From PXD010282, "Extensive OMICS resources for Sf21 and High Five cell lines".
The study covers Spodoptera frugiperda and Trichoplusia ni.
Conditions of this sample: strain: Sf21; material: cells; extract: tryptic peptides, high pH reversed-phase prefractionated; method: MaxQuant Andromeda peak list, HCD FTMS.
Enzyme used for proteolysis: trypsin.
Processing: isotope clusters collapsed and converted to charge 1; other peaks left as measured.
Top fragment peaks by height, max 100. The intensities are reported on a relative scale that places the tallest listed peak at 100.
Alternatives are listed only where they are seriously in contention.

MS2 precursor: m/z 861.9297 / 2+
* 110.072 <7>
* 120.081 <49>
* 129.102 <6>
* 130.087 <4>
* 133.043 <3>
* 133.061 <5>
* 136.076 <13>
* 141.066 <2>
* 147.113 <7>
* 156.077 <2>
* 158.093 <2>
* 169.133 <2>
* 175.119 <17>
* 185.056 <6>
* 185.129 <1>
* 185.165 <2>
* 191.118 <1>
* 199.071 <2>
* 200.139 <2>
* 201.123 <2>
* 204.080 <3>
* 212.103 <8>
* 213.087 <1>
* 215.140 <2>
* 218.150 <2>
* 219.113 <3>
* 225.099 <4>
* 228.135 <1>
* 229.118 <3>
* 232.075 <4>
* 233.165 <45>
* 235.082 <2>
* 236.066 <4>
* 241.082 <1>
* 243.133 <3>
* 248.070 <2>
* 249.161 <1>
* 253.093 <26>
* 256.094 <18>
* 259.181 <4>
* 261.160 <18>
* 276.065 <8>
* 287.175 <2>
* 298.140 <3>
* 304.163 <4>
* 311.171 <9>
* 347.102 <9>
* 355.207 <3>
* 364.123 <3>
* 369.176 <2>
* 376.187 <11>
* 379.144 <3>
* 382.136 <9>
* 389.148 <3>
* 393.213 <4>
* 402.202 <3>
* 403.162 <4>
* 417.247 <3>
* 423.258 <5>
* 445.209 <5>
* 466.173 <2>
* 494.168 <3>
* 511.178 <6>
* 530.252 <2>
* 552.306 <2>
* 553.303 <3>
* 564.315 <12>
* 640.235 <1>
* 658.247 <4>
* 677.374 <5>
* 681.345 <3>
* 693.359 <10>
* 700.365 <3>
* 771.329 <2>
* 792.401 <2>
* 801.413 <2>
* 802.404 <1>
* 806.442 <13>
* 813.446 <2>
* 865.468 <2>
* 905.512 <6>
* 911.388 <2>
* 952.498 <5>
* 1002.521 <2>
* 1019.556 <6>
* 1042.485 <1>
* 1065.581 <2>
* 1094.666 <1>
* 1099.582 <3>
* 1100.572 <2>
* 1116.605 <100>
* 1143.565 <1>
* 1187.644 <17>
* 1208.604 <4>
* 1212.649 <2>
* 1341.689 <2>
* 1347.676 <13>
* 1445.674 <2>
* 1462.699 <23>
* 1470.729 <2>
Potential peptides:
1. FIDC[Carbamidomethyl]APNVIEFIER: 0.99
Theoretical neutral mass: 1721.8447 Da | Precursor error: +0.1 ppm | Backbone bonds with an ion: 12 of 13 | Order not fixed by the main ion series: F1-I2
Ions assigned: 175.119 is y1 +R, 304.163 is y2 +E, 417.247 is y3 +I, 564.315 is y4 +F, 693.359 is y5 +E, 806.442 is y6 +I, 905.512 is y7 +V, 1019.556 is y8 +N, 1116.605 is y9 +P, 1187.644 is y10 +A, 1347.676 is y11 +C[Carbamidomethyl], 1462.699 is y12 +D, 261.160 is b2 +FI, 376.187 is b3 +D, 158.093 is y1-NH3, 1002.521 is y8-NH3, 1099.582 is y9-NH3, 1445.674 is y12-NH3, 233.165 is a2, 201.123 is int(ID-CO), 204.080 is int(C[Carbamidomethyl]A-CO), 212.103 is int(PN), 215.140 is int(IE-CO), 229.118 is int(ID), 232.075 is int(C[Carbamidomethyl]A), 243.133 is int(IE), 248.070 is int(DC[Carbamidomethyl]-CO), 276.065 is int(DC[Carbamidomethyl]), 311.171 is int(PNV), 347.102 is int(DC[Carbamidomethyl]A), 389.148 is int(IDC[Carbamidomethyl]), 553.303 is int(PNVIE), 700.365 is int(PNVIEF), 120.081 is imm(F), 133.043 is imm(C(cam))